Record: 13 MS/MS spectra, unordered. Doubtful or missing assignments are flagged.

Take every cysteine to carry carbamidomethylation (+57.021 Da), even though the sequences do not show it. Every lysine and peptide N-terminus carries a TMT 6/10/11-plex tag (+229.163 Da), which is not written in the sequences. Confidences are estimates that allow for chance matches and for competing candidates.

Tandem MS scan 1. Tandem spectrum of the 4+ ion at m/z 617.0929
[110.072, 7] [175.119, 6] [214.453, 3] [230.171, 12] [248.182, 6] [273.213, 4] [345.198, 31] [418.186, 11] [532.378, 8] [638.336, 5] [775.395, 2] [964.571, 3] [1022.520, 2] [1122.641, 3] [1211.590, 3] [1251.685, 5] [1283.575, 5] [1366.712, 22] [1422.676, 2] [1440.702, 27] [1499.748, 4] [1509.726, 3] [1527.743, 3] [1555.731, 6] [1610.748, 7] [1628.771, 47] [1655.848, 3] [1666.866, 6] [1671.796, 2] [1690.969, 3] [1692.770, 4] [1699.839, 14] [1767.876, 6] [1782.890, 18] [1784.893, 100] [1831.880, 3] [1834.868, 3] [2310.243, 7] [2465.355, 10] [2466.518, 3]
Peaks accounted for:
* 175.119 = y1 +R
* 532.378 = y2 +K
* 1690.969 = y10
* 638.336 = b4
* 775.395 = b5 +H
* 2465.355 = precursor
* 110.072 = imm(H)
* 230.171 = intact tag
Matches:
1. SSFSHYSGLKHEDKR (90%)
Elemental formula: C101[13C]12H176N27[15N]3O31
Calculated monoisotopic mass: 2464.3431 Da
Precursor error: -0.3 ppm
Explained intensity: 13%
Source protein: SERPINE1 mRNA-binding protein 1 (SERBP1, Q8NC51)
Residues: 202-216

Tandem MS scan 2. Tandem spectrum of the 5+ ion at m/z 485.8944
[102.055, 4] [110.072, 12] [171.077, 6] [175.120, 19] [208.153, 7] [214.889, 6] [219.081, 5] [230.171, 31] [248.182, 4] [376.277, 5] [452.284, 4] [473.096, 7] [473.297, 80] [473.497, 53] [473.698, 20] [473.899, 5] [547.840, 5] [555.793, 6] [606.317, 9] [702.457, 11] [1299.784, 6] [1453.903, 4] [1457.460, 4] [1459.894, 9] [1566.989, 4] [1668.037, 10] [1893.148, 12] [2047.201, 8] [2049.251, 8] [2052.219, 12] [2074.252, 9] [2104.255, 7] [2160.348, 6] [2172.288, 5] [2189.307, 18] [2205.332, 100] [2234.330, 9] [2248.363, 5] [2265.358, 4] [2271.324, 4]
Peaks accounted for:
* 175.120 = y1 +R
* 1453.903 = y8
* 1566.989 = y9 +L
* 1668.037 = y10 +T
* 1893.148 = y12 +PQ
* 2049.251 = y13 +R
* 1459.894 = b9-CH4SO
* 2074.252 = b12-CH4SO
* 2234.330 = b13-NH3
* 473.096 = precursor-CH4SO(5+)
* 102.055 = imm(E)
* 110.072 = imm(H)
* 230.171 = intact tag
Matches:
1. M(ox)RPQTLKGHQEKIR (90%)
Elemental formula: C97[13C]12H188N29[15N]3O27S
Calculated monoisotopic mass: 2424.4356 Da
Precursor error: +0.0 ppm
Explained intensity: 25%
Source protein: Epidermal growth factor receptor kinase substrate 8-like protein 2 (EPS8L2, Q9H6S3)
Residues: 180-193

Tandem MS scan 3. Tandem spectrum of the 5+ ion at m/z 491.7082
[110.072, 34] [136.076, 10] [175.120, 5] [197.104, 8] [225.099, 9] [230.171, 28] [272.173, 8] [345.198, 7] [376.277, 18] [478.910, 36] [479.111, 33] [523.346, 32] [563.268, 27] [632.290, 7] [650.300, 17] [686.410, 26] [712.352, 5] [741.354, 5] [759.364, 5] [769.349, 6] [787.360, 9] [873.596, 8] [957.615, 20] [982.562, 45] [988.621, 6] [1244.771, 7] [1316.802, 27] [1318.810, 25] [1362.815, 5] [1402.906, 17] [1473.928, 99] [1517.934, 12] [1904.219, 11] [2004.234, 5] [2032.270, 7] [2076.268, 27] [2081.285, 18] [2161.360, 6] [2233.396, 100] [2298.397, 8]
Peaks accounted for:
* 376.277 = y1 +K
* 1402.906 = b6
* 1517.934 = b7 +D
* 873.596 = y4-CH4SO
* 988.621 = y5-CH4SO
* 957.615 = b9-H2O(2+)
* 478.910 = precursor-CH4SO(5+)
* 230.171 = intact tag
* 479.111 = precursor-CH4SO(5+) 13C
Matches:
1. FVKKPDDGKM(ox)K (90%)
Elemental formula: C98[13C]20H197N20[15N]5O27S
Calculated monoisotopic mass: 2453.5054 Da
Precursor error: -0.3 ppm
Explained intensity: 23%
Source protein: Lactoylglutathione lyase (GLO1, Q04760)
Residues: 149-159

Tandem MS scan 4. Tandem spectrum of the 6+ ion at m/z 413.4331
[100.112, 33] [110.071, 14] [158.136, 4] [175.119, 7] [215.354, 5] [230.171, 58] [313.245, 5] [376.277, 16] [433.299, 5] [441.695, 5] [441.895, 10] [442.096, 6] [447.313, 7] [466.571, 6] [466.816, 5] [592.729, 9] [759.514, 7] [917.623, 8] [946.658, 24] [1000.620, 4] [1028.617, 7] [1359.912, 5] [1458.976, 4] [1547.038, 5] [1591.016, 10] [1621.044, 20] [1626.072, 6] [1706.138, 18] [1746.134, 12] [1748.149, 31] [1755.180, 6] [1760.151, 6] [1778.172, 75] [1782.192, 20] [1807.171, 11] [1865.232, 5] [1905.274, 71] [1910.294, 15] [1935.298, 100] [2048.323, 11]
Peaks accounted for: none
Matches: no peptide assigned

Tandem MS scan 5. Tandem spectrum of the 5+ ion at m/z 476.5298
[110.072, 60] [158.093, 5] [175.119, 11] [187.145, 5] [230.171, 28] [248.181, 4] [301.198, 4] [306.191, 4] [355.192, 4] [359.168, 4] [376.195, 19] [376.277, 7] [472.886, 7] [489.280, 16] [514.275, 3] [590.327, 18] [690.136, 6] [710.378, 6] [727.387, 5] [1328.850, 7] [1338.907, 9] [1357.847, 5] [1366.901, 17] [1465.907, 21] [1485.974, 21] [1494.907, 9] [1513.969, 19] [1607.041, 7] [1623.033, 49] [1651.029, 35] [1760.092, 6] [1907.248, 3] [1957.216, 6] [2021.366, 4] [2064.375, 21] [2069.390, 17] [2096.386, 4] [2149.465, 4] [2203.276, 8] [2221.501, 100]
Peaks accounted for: none
Matches: unknown

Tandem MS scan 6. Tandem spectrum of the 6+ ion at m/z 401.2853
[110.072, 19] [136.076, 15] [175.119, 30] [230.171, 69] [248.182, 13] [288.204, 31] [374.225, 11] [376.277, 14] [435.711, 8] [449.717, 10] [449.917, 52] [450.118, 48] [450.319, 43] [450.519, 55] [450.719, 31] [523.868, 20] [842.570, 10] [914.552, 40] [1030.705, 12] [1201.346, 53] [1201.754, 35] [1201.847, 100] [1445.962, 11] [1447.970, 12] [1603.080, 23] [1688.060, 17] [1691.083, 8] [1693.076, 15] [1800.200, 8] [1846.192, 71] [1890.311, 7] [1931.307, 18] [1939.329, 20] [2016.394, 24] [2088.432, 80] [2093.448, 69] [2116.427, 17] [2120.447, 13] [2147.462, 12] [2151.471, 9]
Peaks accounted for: none
Matches: not identified

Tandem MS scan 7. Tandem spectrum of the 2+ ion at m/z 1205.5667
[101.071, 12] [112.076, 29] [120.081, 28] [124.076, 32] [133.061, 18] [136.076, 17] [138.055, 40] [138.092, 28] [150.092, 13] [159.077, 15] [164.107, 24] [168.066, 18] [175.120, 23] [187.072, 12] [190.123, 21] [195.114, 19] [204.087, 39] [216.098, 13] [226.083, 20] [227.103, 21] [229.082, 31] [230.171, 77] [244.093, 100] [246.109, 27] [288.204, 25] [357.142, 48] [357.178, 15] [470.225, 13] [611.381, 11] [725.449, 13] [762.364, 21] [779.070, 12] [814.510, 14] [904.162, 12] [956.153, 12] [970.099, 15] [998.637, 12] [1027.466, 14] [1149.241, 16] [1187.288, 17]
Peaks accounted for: none
Matches: none found

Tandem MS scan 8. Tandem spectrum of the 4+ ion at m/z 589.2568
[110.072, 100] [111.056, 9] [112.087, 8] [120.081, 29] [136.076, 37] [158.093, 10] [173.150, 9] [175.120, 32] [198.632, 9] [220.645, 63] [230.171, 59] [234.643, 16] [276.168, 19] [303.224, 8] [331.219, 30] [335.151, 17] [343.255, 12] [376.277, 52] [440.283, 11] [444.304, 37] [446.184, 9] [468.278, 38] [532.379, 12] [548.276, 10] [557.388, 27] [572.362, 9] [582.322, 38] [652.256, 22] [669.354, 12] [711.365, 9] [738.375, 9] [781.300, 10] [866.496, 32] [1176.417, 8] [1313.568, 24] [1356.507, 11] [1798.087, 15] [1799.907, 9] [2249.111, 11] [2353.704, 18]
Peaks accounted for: none
Matches: unknown

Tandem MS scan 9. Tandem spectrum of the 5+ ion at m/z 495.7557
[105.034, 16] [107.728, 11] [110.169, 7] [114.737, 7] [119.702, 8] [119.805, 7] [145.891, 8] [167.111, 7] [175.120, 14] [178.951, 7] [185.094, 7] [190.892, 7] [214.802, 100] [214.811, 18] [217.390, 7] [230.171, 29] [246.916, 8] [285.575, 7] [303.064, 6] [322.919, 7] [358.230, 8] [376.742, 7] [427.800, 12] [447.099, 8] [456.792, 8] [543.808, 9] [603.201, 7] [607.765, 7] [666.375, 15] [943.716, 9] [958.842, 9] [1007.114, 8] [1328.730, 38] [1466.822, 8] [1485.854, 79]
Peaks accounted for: none
Matches: no peptide assigned

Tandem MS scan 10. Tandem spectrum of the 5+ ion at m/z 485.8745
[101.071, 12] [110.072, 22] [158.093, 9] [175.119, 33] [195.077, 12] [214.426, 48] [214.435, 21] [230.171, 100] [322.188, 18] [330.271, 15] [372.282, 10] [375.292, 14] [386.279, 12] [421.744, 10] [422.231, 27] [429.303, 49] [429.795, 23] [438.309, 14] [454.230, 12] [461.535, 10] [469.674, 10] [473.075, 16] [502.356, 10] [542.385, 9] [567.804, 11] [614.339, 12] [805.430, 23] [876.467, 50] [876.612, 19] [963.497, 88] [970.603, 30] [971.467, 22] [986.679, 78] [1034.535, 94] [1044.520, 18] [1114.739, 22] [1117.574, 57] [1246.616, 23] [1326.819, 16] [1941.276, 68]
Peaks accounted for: none
Matches: no confident match

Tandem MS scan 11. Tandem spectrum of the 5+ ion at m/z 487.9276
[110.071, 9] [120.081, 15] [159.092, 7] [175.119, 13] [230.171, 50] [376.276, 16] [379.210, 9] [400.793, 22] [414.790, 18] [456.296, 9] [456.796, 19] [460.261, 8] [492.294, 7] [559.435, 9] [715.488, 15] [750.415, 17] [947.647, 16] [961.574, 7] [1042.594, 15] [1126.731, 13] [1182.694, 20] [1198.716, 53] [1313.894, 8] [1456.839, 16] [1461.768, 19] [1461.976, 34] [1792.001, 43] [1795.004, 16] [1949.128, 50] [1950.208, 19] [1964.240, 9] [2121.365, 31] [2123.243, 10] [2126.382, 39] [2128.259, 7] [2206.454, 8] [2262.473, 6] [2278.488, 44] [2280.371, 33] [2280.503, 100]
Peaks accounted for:
* 175.119 = y1 +R
* 715.488 = b2 +QK
* 1126.731 = b6
* 230.171 = intact tag
Matches:
1. QKGPTRPKPKILR (50%)
2. other (50%)

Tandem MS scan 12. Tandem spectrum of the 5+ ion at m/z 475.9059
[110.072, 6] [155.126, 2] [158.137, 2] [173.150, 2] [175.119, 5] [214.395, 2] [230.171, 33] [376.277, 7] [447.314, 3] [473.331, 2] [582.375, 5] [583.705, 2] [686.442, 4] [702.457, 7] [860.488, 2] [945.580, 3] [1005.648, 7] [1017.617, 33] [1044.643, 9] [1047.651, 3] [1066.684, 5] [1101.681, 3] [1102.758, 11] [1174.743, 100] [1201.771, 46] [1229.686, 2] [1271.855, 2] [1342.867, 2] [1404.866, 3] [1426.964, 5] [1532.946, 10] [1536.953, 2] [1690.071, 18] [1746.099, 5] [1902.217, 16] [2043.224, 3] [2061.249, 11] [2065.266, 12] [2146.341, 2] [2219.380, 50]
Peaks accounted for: none
Matches: none found

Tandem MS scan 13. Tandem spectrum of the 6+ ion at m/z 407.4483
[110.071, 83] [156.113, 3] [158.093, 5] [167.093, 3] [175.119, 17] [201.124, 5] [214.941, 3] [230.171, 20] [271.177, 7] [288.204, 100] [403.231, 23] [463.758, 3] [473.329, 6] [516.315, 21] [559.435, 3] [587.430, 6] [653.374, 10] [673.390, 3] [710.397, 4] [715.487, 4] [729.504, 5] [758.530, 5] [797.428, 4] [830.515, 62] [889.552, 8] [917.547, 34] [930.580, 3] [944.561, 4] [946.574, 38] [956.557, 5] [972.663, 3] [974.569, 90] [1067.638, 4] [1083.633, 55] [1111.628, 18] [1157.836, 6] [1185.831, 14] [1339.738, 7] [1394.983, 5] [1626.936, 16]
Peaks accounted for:
* 230.171 = intact tag
Matches:
1. QIQKAIIKVLIQK (60%)
2. other (40%)

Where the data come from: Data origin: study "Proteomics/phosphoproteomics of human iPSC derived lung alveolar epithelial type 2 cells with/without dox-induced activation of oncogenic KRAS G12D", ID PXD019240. The sample was sourced from Homo sapiens. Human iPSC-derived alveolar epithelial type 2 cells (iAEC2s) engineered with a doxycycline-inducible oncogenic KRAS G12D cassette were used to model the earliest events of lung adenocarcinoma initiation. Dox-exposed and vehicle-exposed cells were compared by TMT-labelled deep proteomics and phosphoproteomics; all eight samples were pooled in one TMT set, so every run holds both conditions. The protein sample was treated with trypsin for digestion. Data were collected on Q Exactive HF-X. Note that fragments of known charge are reported as if singly charged.